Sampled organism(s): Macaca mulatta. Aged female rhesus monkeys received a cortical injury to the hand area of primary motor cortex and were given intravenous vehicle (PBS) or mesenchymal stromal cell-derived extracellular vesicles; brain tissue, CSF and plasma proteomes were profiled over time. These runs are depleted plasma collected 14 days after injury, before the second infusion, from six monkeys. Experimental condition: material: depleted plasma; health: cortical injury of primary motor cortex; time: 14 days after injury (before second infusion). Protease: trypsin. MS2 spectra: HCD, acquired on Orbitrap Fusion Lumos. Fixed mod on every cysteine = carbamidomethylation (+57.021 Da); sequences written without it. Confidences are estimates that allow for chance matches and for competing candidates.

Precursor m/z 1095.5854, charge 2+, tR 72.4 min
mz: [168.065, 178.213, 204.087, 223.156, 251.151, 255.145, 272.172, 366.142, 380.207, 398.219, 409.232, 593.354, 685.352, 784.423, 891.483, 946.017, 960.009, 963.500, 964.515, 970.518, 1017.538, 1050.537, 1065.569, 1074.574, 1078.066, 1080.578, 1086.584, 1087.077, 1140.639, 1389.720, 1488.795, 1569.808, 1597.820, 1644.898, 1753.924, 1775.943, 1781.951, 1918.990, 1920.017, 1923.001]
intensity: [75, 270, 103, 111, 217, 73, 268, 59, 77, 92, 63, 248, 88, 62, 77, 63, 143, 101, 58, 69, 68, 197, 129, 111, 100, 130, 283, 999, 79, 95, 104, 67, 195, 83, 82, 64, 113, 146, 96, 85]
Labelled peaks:
- y2, 272.172
- y3, 409.232
- y5, 593.354
- y9, 963.500
- y10, 1050.537
- y18(2+), 970.518
- b2, 251.151
- b3, 398.219
- b6, 685.352
- b7, 784.423
- b10, 1140.639
- b15, 1597.820
- b17, 1781.951
- b17(2+), 891.483
- b18, 1918.990
- b18(2+), 960.009
- y2-NH3, 255.145
- y13-NH3, 1389.720
- y14-NH3, 1488.795
- y16-NH3, 1644.898
- y17-NH3, 1775.943
- y18-NH3, 1923.001
- b3-H2O, 380.207
- a2, 223.156
- p-H2O(2+), 1086.584
- p-NH3(2+), 1087.077
Leading candidate: HLFMGVVSLRSPSGEALHPR
Match probability: 90%
PTMs: none
Precursor mass error: +1.6 ppm
Matched intensity: 75%
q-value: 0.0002